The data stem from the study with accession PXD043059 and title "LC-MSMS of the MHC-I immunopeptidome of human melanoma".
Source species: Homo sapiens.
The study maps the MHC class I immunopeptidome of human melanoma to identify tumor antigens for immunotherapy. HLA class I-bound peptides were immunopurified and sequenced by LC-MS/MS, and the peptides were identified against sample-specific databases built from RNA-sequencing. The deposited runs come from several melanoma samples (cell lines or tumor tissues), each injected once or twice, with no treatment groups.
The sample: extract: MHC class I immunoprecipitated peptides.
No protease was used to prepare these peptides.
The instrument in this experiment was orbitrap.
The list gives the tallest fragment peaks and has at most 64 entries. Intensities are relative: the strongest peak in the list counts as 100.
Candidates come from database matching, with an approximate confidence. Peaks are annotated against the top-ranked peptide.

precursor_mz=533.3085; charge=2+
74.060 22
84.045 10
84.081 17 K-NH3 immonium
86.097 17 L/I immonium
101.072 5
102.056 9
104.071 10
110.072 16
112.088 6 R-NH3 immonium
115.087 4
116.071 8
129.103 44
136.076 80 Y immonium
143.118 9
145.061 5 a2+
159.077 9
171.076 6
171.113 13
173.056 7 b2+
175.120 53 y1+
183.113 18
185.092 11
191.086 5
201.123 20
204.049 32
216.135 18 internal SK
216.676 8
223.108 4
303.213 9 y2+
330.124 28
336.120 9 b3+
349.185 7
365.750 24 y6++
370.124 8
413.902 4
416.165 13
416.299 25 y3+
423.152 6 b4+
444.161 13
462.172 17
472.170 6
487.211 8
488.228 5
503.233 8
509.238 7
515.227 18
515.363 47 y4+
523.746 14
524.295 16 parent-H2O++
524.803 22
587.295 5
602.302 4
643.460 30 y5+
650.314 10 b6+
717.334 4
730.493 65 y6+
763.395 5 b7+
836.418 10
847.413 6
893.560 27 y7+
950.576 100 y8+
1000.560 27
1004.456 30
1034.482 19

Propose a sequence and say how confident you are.
DGYSKVIKR - almost certain, 99%

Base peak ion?
At m/z 950.576: y8+, corresponding to the last 8 residues (GYSKVIKR), charge 1+.

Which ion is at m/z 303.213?
The peak at m/z 303.213 is assigned to y2+, which represents the last 2 residues (KR), charge 1+.

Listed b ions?
b2, b3, b4, b6 and b7.